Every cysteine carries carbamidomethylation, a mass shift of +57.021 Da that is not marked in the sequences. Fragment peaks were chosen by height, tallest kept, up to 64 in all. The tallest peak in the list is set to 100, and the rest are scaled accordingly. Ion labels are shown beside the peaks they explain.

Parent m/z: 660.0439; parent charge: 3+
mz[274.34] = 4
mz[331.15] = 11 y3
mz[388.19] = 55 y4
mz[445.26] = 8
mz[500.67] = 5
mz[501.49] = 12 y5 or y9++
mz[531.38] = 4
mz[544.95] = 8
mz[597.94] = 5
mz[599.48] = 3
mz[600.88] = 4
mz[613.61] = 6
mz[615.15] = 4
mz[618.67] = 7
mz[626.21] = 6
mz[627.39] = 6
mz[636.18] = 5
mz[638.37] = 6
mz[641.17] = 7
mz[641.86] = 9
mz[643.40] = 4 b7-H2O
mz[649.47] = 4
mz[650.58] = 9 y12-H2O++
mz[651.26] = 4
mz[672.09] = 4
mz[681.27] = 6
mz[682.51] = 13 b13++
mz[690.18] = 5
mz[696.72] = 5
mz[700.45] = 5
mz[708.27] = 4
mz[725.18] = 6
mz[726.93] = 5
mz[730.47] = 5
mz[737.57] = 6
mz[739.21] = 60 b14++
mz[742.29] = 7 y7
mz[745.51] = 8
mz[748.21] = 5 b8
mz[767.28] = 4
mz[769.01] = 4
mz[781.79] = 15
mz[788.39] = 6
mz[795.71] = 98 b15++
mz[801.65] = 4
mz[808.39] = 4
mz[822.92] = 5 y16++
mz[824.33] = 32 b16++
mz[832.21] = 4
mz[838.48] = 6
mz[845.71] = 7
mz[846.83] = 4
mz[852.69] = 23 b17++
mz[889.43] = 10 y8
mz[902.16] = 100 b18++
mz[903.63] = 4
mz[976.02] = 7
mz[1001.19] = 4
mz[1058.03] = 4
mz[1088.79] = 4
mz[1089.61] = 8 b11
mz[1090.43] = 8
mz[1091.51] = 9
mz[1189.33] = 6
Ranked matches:
1) VAYKGAASDIIFQLLGGVR (confident)
Modified residues: none
Molecular formula: C91H148N24O25
Calculated monoisotopic mass: 1977.1047 Da
Mass error: +2.6 ppm
Matched intensity: 63%
Bonds covered: 10 of 18
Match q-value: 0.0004
Protein: Inosine-5'-monophosphate dehydrogenase (guaB, A0A2T5IIF9)
Protein positions: 427-445
Measured neutral mass: 1977.110 Da

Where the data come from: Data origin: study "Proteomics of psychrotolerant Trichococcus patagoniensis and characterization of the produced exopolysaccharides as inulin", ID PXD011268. organism=Trichococcus patagoniensis. Conditions of this sample: strain: DSM 18806T; material: cells; treatment: growth at 0 °C; extract: French press lysate, in-gel tryptic digest; fraction: gel slice b. The protease here was trypsin. Fragment spectra were generated by CID and measured on LTQ Orbitrap. MS2 resolution: low (0.5 m/z tolerance).